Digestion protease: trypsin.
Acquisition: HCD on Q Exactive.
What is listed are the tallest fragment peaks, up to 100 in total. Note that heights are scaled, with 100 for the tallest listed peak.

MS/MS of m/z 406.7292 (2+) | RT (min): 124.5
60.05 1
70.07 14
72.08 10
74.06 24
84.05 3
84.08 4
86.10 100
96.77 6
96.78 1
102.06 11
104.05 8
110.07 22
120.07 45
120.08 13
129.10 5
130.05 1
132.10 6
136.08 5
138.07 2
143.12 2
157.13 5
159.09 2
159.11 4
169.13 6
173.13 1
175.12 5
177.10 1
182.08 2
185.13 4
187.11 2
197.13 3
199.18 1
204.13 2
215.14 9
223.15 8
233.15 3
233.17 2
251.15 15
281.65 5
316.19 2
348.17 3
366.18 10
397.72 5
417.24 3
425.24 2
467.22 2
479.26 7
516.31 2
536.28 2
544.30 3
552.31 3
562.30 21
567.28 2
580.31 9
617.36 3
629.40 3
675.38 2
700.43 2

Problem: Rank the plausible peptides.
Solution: HLDLTLT
Confidence: almost certain

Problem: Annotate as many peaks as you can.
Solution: 74.06 = immonium T, 86.10 = immonium L/I, 102.06 = y1-H2O, 110.07 = immonium H, 120.07 = y1, 215.14 = y2-H2O, 223.15 = a2, 233.15 = y2, 251.15 = b2, 281.65 = b5-H2O++, 316.19 = y3-H2O, 348.17 = b3-H2O, 366.18 = b3, 397.72 = parent-H2O++, 479.26 = b4, 544.30 = y5-H2O, 552.31 = a5, 580.31 = b5